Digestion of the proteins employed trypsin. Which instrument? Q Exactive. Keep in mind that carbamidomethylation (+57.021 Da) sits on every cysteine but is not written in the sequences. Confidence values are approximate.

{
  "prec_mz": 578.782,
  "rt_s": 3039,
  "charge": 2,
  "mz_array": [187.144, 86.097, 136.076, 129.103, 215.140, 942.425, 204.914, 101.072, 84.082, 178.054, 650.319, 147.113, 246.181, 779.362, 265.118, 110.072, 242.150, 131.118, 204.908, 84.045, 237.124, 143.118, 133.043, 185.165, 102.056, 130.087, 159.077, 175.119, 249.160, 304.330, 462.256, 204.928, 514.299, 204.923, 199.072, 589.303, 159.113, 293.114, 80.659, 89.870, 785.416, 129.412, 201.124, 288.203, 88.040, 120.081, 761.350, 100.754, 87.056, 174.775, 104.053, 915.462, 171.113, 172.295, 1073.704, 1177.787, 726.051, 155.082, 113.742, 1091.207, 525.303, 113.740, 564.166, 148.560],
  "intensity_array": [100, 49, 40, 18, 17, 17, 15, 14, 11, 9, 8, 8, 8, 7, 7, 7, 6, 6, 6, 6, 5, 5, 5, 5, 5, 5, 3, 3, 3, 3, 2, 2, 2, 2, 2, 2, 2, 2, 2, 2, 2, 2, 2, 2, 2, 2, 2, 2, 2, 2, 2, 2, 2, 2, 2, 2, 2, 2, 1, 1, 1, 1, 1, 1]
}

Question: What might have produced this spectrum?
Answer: TLYEGMSEVK
Probability correct: 99%

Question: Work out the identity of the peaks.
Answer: [(84.05, "E-H2O immonium"), (84.08, "K-NH3 immonium"), (86.10, "L/I immonium"), (102.06, "E immonium"), (104.05, "M immonium"), (129.10, "y1-H2O"), (130.09, "y1-NH3"), (136.08, "Y immonium"), (147.11, "y1"), (187.14, "a2"), (215.14, "b2"), (246.18, "y2"), (265.12, "int YE-CO"), (293.11, "int YE"), (462.26, "y4"), (650.32, "y6"), (761.35, "y7-H2O"), (779.36, "y7"), (942.43, "y8")]

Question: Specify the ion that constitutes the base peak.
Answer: That's a2 at m/z 187.144, in other words the first 2 residues (TL), charge 1+, minus CO.

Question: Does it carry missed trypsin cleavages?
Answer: None.

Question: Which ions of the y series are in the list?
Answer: y1, y2, y4, y6, y7 and y8.